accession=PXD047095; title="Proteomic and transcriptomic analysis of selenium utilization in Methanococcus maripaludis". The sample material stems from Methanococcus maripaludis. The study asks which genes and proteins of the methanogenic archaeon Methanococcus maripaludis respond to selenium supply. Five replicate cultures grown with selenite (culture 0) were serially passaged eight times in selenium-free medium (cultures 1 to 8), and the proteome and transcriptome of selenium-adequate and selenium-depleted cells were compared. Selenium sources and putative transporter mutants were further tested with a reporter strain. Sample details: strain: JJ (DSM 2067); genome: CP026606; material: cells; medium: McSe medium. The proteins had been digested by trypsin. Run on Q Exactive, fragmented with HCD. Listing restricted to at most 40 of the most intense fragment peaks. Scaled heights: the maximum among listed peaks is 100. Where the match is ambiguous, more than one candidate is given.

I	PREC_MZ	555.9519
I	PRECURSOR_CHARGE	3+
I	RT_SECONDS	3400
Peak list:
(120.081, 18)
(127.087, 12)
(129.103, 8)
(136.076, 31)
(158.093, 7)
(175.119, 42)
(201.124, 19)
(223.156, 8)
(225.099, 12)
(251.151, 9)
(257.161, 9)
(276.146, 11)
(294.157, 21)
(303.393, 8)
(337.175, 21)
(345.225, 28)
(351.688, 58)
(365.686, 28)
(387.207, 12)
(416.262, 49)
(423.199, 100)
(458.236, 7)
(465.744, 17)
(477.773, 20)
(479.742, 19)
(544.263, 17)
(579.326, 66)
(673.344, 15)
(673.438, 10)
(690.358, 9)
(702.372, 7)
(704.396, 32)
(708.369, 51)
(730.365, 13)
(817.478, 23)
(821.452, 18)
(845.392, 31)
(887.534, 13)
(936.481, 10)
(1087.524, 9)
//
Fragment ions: Imm-Y (136.076), y1-NH3 (158.093), y1 (175.119), int LH-CO (223.156), int LH (251.151), y2-NH3 (257.161), y3 (345.225), b6^2 (365.686), y4 (416.262), b7^2 (423.199), b8^2 (479.742), b9^2 (544.263), y5 (579.326), y6-H2O (690.358), a6 (702.372), y6 (708.369), b6 (730.365), y7 (821.452), b7 (845.392), y8 (936.481), b9 (1087.524)
First choice: GDIH[Carbamidomethyl]LHDLEYAAVR
ID confidence: 30%
Other contenders: [Carbamidomethyl]-GDIHLHDLEYAAVR, 25%; GDIHLH[Carbamidomethyl]DLEYAAVR, 15%